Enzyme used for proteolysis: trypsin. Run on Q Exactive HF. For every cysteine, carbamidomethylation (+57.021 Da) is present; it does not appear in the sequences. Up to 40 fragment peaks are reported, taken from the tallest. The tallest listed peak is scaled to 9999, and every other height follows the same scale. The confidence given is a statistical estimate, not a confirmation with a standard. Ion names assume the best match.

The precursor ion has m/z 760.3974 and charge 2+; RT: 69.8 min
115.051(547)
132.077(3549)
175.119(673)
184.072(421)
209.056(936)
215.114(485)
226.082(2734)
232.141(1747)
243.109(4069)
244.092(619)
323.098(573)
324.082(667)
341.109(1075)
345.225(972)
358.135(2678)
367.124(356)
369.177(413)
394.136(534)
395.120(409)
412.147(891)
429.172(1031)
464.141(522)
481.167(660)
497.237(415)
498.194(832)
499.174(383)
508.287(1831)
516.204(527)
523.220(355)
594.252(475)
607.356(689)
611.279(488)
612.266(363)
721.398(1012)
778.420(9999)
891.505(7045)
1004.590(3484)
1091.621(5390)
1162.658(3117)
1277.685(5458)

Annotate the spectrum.
175.119 y1 +R; 232.141 y2 +G; 345.225 y3 +L; 508.287 y4 +Y; 607.356 y5 +V; 721.398 y6 +N; 778.420 y7 +G; 891.505 y8 +I; 1004.590 y9 +L; 1091.621 y10 +S; 1162.658 y11 +A; 1277.685 y12 +D; 243.109 b2 +NQ; 358.135 b3 +D; 429.172 b4 +A; 516.204 b5 +S; 226.082 b2-NH3; 341.109 b3-NH3; 412.147 b4-NH3; 498.194 b5-H2O; 499.174 b5-NH3; 611.279 b6-H2O; 612.266 b6-NH3; 215.114 a2; 244.092 int QD

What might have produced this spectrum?
NQDASLIGNVYLGR
Certainty: very high

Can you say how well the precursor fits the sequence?
The calculated value is m/z 760.3968, and the resulting error is +0.8 ppm.

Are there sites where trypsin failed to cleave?
Count: 0.

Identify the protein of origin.
Ribonuclease E (MTE01_24760, A0A4Y3QN24, Microbacterium testaceum), residues 289 to 302 (not unique: other genes encoding it, 7).

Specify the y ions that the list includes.
y1, y2, y3, y4, y5, y6, y7, y8, y9, y10, y11 and y12.